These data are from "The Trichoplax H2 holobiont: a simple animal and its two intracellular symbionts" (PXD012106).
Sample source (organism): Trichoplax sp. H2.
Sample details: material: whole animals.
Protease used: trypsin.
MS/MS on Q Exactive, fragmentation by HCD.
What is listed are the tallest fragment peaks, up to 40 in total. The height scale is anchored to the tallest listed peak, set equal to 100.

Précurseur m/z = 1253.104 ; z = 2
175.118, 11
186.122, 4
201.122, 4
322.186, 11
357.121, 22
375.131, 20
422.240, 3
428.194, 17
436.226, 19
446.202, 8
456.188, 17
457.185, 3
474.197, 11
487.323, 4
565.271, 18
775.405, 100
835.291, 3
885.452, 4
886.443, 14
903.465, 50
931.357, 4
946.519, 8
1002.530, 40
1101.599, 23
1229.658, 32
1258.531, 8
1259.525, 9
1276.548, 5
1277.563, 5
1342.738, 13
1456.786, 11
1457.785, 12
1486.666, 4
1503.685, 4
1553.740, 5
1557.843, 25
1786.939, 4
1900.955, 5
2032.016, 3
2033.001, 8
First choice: EMNVMDDITNLQVVQPIENFR (confidence 99%)
Formula: C107H173N29O36S2 | Calculated mass: 2504.2039 Da | Explained intensity: 89% | Backbone bonds with an ion: 16 of 20 | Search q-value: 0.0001 | Neutral mass: 2504.193 Da
Peak annotations:
- 175.118: y1
- 322.186: y2
- 357.121: b3-H2O
- 375.131: b3
- 436.226: y3
- 446.202: a4
- 456.188: b4-H2O
- 474.197: b4
- 565.271: y4
- 775.405: y6
- 835.291: b7
- 885.452: y7-H2O
- 886.443: y7-NH3
- 903.465: y7
- 931.357: b8-NH3
- 1002.530: y8
- 1101.599: y9
- 1229.658: y10
- 1258.531: b11-H2O
- 1259.525: b11-NH3
- 1276.548: b11
- 1277.563: b11 13C
- 1342.738: y11
- 1456.786: y12
- 1457.785: y12 13C
- 1503.685: b13
- 1557.843: y13
- 1900.955: y16
- 2032.016: y17